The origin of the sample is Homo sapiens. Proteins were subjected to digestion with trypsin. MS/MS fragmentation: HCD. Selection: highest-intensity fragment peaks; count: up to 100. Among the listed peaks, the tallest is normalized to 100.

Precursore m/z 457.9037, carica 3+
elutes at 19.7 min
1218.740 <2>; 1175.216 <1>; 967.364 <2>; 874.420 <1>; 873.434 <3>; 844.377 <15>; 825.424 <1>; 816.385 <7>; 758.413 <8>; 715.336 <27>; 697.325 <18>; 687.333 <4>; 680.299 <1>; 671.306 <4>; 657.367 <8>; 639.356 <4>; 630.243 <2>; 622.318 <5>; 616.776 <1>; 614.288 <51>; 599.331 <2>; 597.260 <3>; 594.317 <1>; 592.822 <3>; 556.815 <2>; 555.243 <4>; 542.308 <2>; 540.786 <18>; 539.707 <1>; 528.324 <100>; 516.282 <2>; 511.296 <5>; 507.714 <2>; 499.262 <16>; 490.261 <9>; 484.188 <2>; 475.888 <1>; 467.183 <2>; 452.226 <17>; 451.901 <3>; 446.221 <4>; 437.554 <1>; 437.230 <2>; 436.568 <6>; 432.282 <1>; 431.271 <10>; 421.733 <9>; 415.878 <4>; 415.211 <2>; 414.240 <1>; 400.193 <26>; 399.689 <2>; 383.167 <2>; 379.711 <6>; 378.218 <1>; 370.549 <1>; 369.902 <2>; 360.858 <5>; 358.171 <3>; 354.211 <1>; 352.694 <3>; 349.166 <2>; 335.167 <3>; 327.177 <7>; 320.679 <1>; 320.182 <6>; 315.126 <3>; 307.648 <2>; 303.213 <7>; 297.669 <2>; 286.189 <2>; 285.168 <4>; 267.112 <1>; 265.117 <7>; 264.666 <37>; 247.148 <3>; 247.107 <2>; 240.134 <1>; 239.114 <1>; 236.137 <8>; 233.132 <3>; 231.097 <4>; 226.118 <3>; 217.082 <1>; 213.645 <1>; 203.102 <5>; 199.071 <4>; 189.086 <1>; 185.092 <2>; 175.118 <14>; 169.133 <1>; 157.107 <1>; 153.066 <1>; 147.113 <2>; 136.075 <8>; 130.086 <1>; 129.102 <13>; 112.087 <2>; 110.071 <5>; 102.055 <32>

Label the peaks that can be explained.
{"102.055": "immonium E", "112.087": "immonium R-NH3", "157.107": "y1-H2O", "175.118": "y1", "189.086": "DT-CO internal", "199.071": "DT-H2O internal", "203.102": "TE-CO internal", "217.082": "DT internal", "226.118": "PQ internal", "231.097": "TE internal", "264.666": "y4++", "285.168": "b2", "286.189": "y2-NH3", "303.213": "y2", "307.648": "b5++", "320.182": "y5-H2O++", "349.166": "b6-H2O++", "354.211": "PQK internal", "358.171": "b6++", "379.711": "y6++", "383.167": "b3-NH3", "400.193": "b3", "431.271": "y3", "451.901": "prec-H2O+++", "452.226": "prec-NH3+++", "499.262": "b4", "511.296": "y4-NH3", "528.324": "y4", "597.260": "b5-NH3", "614.288": "b5", "639.356": "y5-H2O", "657.367": "y5", "697.325": "b6-H2O", "715.336": "b6", "758.413": "y6", "816.385": "a7", "844.377": "b7", "873.434": "y7"}

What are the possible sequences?
  RQDVDTEPQKR	0.99

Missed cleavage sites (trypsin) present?
Yes: after R1 and K10 (2 in all).

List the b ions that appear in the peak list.
b2, b3, b4, b5, b6 and b7.

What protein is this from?
Zinc finger CCCH domain-containing protein 13 (ZC3H13, Q5T200), residues 93 to 103.